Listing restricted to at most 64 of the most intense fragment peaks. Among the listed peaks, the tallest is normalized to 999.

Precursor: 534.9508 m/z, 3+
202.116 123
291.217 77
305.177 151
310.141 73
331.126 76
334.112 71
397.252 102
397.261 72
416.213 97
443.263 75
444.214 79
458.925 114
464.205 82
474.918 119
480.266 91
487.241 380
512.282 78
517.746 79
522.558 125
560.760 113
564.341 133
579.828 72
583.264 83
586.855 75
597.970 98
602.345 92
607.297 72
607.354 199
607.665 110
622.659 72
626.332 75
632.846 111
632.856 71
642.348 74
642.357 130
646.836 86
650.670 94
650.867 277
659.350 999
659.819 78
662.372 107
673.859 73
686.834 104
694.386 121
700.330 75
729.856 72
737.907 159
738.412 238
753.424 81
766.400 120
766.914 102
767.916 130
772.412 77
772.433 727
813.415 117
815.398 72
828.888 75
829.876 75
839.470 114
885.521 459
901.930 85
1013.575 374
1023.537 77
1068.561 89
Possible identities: {"AGSSSSLQLLFDHLK": "99%"}
PTMs: none
Calculated mass: 1601.8413 Da
Error: -6.7 ppm
Matched intensity: 49%
Protein: HEAT repeat domain-containing protein (NEF87_004949, A0ABY6I1H4)
Location: 126-140
Species: Candidatus Lokiarchaeum
Neutral mass: 1601.831 Da
Stretches of unproven order: S6-L7, H13-K15
Annotated peaks:
y3	397.25
y4	512.28
y5	659.35
y6	772.43
y7	885.52
y7++	443.26
y8	1013.58
y10++	607.35
y11++	650.87
y12++	694.39
y13++	737.91
y14++	766.40
y11-NH3++	642.36
b8-H2O	700.33
b9-H2O	813.42
int. SSLQ	416.21
y13++ M+1	738.41

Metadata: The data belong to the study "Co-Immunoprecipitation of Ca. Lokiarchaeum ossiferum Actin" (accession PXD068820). Origin (species): Candidatus Lokiarchaeum ossiferum. Experimental condition: material: formaldehyde-crosslinked cell lysate; treatment: anti-Lokiactin antibody pull-down; extract: immunoprecipitation, on-bead digest. Digestion protease: trypsin. These spectra were measured on timsTOF HT.